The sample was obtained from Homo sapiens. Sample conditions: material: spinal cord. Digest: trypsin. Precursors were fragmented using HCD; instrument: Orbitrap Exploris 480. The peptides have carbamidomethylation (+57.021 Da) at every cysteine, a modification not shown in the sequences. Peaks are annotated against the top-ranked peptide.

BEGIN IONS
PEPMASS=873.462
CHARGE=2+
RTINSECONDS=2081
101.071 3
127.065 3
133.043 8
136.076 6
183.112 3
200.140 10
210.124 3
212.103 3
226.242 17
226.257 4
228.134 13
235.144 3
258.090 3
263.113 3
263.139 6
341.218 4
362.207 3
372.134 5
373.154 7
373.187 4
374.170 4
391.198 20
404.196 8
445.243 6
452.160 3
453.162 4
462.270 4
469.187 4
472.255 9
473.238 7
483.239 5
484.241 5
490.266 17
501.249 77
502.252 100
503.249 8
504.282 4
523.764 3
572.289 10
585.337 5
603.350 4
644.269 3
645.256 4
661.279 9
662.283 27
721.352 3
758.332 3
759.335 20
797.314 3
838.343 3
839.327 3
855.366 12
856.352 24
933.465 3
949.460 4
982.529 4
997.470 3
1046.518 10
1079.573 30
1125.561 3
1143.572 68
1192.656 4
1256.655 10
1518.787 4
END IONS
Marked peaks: 949.460 -> y8, 1046.518 -> y9, 523.764 -> y9^2, 1143.572 -> y10, 572.289 -> y10^2, 1256.655 -> y11, 1518.787 -> y13, 228.134 -> b2, 391.198 -> b3, 490.266 -> b4, 603.350 -> b5, 1079.573 -> y10-64, 1125.561 -> y10-18, 1192.656 -> y11-64, 210.124 -> b2-18, 373.187 -> b3-18, 374.170 -> b3-17, 472.255 -> b4-18, 473.238 -> b4-17, 585.337 -> b5-18, 101.071 -> a1, 200.140 -> a2, 462.270 -> a4, 362.207 -> int(VYV), 136.076 -> immonium Y
Likeliest peptide: QVYVLPPPAEEM(ox)TKK
Confidence in the match: likely, 70%
Lower-ranked matches: QVYVLPPP(ox)AEEMTKK - unlikely, 10%; QVYVLPP(ox)PAEEMTKK - unlikely, 5%